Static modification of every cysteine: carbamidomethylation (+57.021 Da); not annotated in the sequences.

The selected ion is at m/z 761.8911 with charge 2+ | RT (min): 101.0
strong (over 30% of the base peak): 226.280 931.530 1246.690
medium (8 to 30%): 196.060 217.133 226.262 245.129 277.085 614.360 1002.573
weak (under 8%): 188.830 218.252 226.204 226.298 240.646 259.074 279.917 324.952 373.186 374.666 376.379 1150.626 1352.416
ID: EM[+15.9949]PFAGLFPTLQR
Probability correct: 0.90
Modifications: oxidation on M2; Elemental formula: C70H107N17O19S; Monoisotopic mass: 1521.7650 Da; Intensity explained: 34%; Bond coverage: 4 of 12; From protein: Uncharacterized protein (CHLRE_10g421300v5, A0A2K3D970); Species: Chlamydomonas reinhardtii; Precursor neutral mass: 1521.768 Da; Stretches of unproven order: E1-M2, P3-F4, G6-F8, P9-R13
Ion assignments:
  259.074 b2-H2O
  277.085 b2
  373.186 int. PFAG
  614.360 y5
  931.530 y8
  1002.573 y9
  1246.690 y11

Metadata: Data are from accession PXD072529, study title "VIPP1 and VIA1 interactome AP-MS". Species listed for the study: Synechocystis sp. PCC 6803 and Chlamydomonas reinhardtii. Conditions of this sample: extract: co-immunoprecipitation eluate, in-gel trypsin digest. Digest: trypsin. The method of fragmentation was HCD.